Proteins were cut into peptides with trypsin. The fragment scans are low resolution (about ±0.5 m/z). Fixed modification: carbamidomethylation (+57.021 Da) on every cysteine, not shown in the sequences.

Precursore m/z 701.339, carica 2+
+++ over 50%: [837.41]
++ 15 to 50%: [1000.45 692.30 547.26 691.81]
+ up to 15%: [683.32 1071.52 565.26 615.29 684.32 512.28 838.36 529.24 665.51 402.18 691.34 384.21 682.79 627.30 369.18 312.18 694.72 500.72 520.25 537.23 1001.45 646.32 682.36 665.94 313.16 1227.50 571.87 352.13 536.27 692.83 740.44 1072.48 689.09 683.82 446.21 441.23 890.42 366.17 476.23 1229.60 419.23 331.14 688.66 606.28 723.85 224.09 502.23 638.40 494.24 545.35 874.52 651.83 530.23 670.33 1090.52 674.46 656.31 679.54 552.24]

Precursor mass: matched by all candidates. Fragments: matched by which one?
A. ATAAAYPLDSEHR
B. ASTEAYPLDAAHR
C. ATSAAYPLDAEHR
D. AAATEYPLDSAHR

The answer is C. Tally of matched b and y ions: 9 for A, 6 for B, 21 for C and 4 for D.

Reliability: 99%
Peak assignments: 312.18 = y2, 331.14 = b4, 384.21 = b5-18, 402.18 = b5, 441.23 = y3, 500.72 = y8(2+), 512.28 = y4, 536.27 = y9(2+), 537.23 = a6, 547.26 = b6-18, 565.26 = b6, 571.87 = y10(2+), 615.29 = y11(2+), 627.30 = y5, 665.94 = y12(2+), 692.30 = p-18(2+), 740.44 = y6, 837.41 = y7, 838.36 = y7 13C, 890.42 = b9, 1000.45 = y8, 1001.45 = y8 13C, 1071.52 = y9, 1090.52 = b11, 1227.50 = b12, 1229.60 = y11